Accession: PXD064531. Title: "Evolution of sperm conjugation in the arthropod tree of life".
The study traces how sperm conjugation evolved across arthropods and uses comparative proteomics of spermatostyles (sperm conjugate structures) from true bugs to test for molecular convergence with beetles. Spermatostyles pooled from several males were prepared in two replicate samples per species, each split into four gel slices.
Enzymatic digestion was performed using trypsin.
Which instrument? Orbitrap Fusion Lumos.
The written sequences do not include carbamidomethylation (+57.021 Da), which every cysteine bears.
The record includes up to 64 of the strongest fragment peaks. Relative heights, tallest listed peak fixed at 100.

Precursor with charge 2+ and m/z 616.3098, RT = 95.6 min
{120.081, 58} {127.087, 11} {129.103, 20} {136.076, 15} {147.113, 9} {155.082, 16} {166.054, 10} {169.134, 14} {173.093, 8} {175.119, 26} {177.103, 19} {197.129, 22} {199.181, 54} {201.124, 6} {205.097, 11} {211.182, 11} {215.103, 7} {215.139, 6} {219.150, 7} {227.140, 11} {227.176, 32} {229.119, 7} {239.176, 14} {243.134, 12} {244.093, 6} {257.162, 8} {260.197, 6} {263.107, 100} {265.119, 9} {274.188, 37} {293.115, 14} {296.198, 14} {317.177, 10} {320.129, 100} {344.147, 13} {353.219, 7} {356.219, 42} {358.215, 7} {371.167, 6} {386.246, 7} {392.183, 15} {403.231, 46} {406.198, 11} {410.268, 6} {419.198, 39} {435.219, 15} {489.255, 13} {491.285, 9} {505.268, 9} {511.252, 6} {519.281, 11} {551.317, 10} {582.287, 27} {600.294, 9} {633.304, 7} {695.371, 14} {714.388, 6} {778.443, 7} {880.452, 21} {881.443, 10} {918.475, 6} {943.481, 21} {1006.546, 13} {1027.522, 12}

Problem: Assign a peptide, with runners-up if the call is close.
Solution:
#1 GFFGQLFGGSSK, 0.99

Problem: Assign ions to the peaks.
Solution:
F immonium: 120.08
y1-H2O: 129.10
y1: 147.11
a2: 177.10
b2: 205.10
y5: 435.22
y6: 582.29
b6-NH3: 633.30
y7: 695.37
y9: 880.45
y10: 1027.52

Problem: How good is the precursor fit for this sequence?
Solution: The theoretical m/z is 616.3089, which gives an error of +1.4 ppm.